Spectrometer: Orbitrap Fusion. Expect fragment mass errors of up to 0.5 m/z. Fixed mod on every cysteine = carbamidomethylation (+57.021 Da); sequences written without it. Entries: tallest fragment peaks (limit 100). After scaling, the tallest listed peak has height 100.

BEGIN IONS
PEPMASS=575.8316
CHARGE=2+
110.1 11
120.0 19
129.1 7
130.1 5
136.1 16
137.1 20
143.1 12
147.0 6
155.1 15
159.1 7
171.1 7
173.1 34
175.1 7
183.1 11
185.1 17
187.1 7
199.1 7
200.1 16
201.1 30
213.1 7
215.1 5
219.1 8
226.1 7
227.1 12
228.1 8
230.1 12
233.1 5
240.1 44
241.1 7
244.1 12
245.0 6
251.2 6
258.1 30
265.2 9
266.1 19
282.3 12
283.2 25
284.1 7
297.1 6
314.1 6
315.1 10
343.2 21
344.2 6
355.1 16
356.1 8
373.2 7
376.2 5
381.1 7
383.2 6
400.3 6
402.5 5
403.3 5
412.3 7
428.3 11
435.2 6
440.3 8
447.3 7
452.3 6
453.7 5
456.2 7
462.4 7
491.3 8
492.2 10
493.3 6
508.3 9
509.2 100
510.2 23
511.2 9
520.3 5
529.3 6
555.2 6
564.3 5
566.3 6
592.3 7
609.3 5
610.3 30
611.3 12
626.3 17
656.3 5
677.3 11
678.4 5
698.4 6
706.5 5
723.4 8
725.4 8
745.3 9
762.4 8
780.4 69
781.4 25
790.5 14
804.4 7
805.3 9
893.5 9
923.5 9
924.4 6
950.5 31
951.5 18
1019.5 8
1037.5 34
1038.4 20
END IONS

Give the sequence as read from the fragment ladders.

Charge 2+ and m/z 575.8316 put the neutral mass of the precursor at 1149.649 Da.

Reading the y ions from the C-terminus, with water plus a proton (19.018) as the start:
y? 155.1: +136.1 = an open gap
y? 283.2: +128.1 = K/Q
y? 412.3: +129.1 = E
y? 509.2: +96.9 = P
y? 610.3: +101.1 = T
y? 723.4: +113.1 = L/I
y? 780.4: +57.0 = G
y? 893.5: +113.1 = L/I
y? 950.5: +57.0 = G
y? 1037.5: +87.0 = S
Whole peptide (MH+) minus the last y ion: 113.2 = L/I

From the N-terminus, the b series, with one proton (1.007) as its origin:
b2 201.1: +200.1 = possibly A + E, or L/I + S, or T + V (order not shown)
b3 258.1: +57.0 = G
b5 428.3: +170.2 = possibly A + V, or G + L/I (order not shown)

Result: LSGLGLTPE(K/Q){136.1}, incomplete where a mass is shown. L is written for L/I.

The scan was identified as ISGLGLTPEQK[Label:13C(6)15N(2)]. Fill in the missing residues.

K[Label:13C(6)15N(2)] accounts for the 136.1 gap (calc. 136.109).
The peptide's calculated mass is 1149.648 Da.

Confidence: 99%
Matched peaks: y1-H2O at 137.1, y1 at 155.1, a2 at 173.1, b2-H2O at 183.1, b2 at 201.1, a3 at 230.1, b3-H2O at 240.1, b3 at 258.1, y2-H2O at 265.2, y2-NH3 at 266.1, y2 at 283.2, a4 at 343.2, a5 at 400.3, y3 at 412.3, b5 at 428.3, y4-H2O at 491.3, y4-NH3 at 492.2, y4 at 509.2, y4 isotope at 510.2, y5-H2O at 592.3, y5 at 610.3, y5 isotope at 611.3, y6 at 723.4, y7-H2O at 762.4, y7 at 780.4, y7 isotope at 781.4, y8 at 893.5, y9 at 950.5, y9 isotope at 951.5, y10-H2O at 1019.5, y10 at 1037.5, y10 isotope at 1038.4